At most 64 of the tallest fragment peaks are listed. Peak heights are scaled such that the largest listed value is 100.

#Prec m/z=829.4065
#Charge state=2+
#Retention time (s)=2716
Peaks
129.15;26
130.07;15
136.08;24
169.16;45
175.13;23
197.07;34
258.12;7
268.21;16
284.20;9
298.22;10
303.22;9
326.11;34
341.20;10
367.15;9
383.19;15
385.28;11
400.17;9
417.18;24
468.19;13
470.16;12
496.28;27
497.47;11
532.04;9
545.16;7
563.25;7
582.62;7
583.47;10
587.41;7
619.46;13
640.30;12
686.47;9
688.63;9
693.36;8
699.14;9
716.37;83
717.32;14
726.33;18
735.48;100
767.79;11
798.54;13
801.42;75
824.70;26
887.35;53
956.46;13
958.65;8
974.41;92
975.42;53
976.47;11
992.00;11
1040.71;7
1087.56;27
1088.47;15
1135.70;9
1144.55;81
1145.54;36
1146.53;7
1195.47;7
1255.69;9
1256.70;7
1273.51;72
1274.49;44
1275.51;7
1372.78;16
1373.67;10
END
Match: TSPVEGLSGNPSDLER
Match confidence: 99%
Modifications: none | Elemental formula: C68H112N20O28 | Monoisotopic mass: 1656.7955 Da | Share of listed intensity explained: 60% | Observed mass: 1656.798 Da
Fragment annotation: y(1) +R = 175.13, y(3) +LE = 417.18, y(6) +PSD = 716.37, y(8) +GN = 887.35, y(9) +S = 974.41, y(10) +L = 1087.56, y(11) +G = 1144.55, y(12) +E = 1273.51, y(13) +V = 1372.78, y(14)(2+) +P = 735.48, b(4) = 385.28, y(3)-NH3 = 400.17, y(9)-H2O = 956.46, y(14)-H2O(2+) = 726.33, b(3)-H2O = 268.21, b(4)-H2O = 367.15, b(5)-H2O = 496.28, a(3) = 258.12, b(5)-H2O 13C = 497.47, y(6) 13C = 717.32, y(9) 13C = 975.42, y(10) 13C = 1088.47, y(11) 13C = 1145.54, y(12) 13C = 1274.49, y(13) 13C = 1373.67

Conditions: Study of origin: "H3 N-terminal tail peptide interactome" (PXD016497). Sampled organism(s): Xenopus laevis. Experimental condition: material: egg extract; extract: biotinylated H3.3 N-terminal tail peptide pull-down, streptavidin beads. Protease for the digest: trypsin. MS/MS on Orbitrap Fusion, fragmentation by HCD. Fragments were measured at unit resolution, so match them within 0.5 m/z.